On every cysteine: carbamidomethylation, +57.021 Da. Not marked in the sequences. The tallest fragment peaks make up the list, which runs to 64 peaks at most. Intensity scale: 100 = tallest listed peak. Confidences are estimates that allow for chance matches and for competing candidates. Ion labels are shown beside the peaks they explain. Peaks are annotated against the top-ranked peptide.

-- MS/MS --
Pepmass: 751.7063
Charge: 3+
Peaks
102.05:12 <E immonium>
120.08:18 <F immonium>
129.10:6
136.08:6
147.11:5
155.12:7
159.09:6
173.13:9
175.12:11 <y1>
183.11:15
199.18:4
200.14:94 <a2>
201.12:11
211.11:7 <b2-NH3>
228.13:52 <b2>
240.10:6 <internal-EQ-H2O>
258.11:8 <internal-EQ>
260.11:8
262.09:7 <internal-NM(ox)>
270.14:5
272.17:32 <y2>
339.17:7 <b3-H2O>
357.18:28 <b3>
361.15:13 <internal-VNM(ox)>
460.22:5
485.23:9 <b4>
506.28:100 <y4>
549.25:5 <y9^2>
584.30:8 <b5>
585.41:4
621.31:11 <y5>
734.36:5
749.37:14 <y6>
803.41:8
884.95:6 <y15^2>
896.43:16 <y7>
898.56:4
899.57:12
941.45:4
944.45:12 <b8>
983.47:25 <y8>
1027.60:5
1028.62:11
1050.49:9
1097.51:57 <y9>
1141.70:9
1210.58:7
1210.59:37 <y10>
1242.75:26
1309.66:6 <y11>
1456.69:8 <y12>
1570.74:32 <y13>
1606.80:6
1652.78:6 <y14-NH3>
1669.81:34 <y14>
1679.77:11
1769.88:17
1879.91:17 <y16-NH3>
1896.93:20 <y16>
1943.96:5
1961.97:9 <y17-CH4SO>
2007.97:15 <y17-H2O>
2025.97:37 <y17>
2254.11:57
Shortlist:
- NLEQVVNM(ox)VLNSFQDPHPR, 99%
Modified residues: oxidation on M8 | Theoretical neutral mass: 2252.1008 Da | Precursor mass error: -1.7 ppm | Bond coverage: 16 of 18 | Neutral mass: 2252.097 Da | Order taken from the database: N1-L2, P16-H17

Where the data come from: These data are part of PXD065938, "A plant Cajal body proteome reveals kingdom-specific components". The sample is from Nicotiana benthamiana. Experimental condition: material: leaf nuclear fractions and isolated Cajal bodies; extract: fluorescence-activated sorted nuclei and particles, crosslink reversed; method: label-free, Orbitrap Exploris 480, top20 HCD; pooled peak list. The proteins were cleaved with trypsin. Where isotope peaks gave a fragment's charge, it was converted to its singly charged m/z.